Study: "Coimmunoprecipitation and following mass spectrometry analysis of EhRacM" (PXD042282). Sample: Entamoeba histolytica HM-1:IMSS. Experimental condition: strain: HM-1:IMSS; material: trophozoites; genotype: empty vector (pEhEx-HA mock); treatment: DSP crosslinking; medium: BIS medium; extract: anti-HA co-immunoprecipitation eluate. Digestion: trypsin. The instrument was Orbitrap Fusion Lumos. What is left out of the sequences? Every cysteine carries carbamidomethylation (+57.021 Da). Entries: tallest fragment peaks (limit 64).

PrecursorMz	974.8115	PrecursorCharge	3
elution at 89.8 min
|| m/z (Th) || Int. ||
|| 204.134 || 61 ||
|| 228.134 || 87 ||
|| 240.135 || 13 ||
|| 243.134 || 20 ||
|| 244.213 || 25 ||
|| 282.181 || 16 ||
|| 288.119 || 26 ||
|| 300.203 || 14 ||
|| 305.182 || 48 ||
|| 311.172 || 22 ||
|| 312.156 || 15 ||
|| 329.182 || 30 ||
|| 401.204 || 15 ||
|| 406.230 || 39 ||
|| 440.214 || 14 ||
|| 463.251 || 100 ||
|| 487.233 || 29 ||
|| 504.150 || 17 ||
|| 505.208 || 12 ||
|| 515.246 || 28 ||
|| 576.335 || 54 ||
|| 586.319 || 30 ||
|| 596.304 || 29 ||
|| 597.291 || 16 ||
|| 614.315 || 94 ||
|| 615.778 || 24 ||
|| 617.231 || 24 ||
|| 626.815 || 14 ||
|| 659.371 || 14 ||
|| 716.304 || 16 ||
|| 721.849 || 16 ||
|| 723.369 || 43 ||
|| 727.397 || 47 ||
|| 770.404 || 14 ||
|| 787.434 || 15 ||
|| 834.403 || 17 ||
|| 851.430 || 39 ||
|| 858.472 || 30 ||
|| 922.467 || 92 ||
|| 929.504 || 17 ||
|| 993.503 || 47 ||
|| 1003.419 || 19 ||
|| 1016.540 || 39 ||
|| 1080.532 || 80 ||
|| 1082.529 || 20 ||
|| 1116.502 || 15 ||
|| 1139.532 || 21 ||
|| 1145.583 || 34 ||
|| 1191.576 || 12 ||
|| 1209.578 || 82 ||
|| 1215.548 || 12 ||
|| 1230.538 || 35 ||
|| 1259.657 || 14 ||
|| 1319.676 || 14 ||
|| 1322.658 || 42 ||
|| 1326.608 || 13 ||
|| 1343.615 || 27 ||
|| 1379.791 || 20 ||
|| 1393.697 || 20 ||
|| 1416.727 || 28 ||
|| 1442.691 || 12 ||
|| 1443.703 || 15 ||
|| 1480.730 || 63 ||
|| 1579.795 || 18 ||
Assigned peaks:
  204.134 y2
  305.182 y3
  406.230 y4
  463.251 y5
  576.335 y6
  723.369 y7
  851.430 y8
  922.467 y9
  993.503 y10
  1080.532 y11
  1209.578 y12
  1322.658 y13
  1393.697 y14
  1480.730 y15
  1579.795 y16
  228.134 b2
  329.182 b3
  515.246 b5
  614.315 b6
  727.397 b7
  1230.538 b11
  1343.615 b12
  1442.691 b13
  659.371 y7-CH4SO
  787.434 y8-CH4SO
  834.403 y8-NH3
  858.472 y9-CH4SO
  929.504 y10-CH4SO
  1016.540 y11-CH4SO
  1145.583 y12-CH4SO
  1191.576 y12-H2O
  1416.727 y15-CH4SO
  311.172 b3-H2O
  312.156 b3-NH3
  440.214 b4-H2O
  596.304 b6-H2O
  597.291 b6-NH3
  1326.608 b12-NH3
  586.319 a6
  243.134 int. IE
  288.119 int. TEG
  401.204 int. ITEG
  487.233 int. NCLV
  504.150 int. NDNC
  1443.703 b13 iso1
Top hit: NITEGVINDNCLVSAIESAAQM(+15.99)IGTTGK [almost certain, 99%]
Elemental formula: C120H204N34O46S2 | Monoisotopic mass: 2921.4110 Da | Error: +0.6 ppm | Share of listed intensity explained: 84% | Bond coverage: 21 of 27 | Precursor neutral mass: 2921.413 Da | Residues whose order the peaks leave open: N1-I2, E4-G5, N8-C11, G27-K28